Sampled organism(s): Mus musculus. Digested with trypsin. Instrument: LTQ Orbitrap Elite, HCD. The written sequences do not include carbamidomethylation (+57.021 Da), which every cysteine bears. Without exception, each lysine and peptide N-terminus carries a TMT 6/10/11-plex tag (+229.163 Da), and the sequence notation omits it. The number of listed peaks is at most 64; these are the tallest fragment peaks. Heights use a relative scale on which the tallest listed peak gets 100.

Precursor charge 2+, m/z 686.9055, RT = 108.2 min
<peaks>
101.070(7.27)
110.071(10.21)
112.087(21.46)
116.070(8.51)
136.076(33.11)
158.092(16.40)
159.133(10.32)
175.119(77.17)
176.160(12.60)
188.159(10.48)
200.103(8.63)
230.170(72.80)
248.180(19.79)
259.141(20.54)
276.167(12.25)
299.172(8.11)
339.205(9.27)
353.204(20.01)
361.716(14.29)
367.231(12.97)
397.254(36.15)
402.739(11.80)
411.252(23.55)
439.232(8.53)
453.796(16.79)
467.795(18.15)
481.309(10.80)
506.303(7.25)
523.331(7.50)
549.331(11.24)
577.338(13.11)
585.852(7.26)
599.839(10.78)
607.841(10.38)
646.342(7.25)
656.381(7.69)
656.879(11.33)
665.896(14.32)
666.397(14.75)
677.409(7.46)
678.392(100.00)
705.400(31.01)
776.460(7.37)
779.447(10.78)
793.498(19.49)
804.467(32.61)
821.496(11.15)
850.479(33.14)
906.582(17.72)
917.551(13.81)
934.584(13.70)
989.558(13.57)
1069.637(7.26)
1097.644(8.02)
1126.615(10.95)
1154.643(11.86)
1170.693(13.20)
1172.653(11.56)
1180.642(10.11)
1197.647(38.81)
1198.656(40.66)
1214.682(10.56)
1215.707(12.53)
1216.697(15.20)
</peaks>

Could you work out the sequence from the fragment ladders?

Precursor at m/z 686.9055 and 2+, hence neutral mass 1371.796 Da.

Reading from the C-terminal end, the y series starts at water plus a proton (19.018):
y1 175.119: +156.101 = R
y2 276.167: +101.048 = T
y3 439.232: +163.065 = Y
y ion 779.447: +340.215 = an open gap
y ion 850.479: +71.032 = A
MH+ exceeds the last y ion by 522.32, corresponding to a gap that may be H + R, after taking off the terminal +229.16 (this step gives no order)

b series | from N-terminus | start H+ (1.007):
b1 367.231: +366.224 = H with the terminal +229.16
b2 523.331: +156.100 = R
b ion 821.496: +298.165 = an open gap
b ion 934.584: +113.088 = L/I
b ion 1097.644: +163.060 = Y
Last b ion to MH+ minus water: 257.15 = a gap that may be R + T (this step gives no order)

Between the cleavages of b 821.496 and y 779.447, by the precursor mass: 227.13 = a gap that may be A + R, or L/I + N, or Q + V (this step gives no order)

Reading, N- to C-terminus: HRA<gap 227.13>LYTR (unresolved stretches are given as masses). Each L may be isoleucine.

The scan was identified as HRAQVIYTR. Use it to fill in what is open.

Gap 227.13 -> QV (227.127)
Total: 1371.794 Da calculated, 1371.796 Da from the precursor.

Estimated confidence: firm
Marked peaks: 101.07 [immonium Q] | 110.07 [immonium H] | 112.09 [immonium R-NH3] | 136.08 [immonium Y] | 158.09 [y1-NH3] | 175.12 [y1] | 200.10 [int. AQ] | 230.17 [intact tag] | 259.14 [y2-NH3] | 276.17 [y2] | 299.17 [int. AQV] | 353.20 [b4-NH3^2] | 361.72 [b4^2] | 367.23 [b1] | 402.74 [b5-NH3^2] | 411.25 [b5^2] | 439.23 [y3] | 467.80 [b6^2] | 506.30 [b2-NH3] | 523.33 [b2] | 549.33 [b7^2] | 577.34 [b3-NH3] | 678.39 [p-NH3^2] | 705.40 [b4-NH3] | 779.45 [y6] | 793.50 [a5] | 804.47 [b5-NH3] | 821.50 [b5] | 850.48 [y7] | 906.58 [a6] | 917.55 [b6-NH3] | 934.58 [b6] | 989.56 [y8-NH3] | 1097.64 [b7]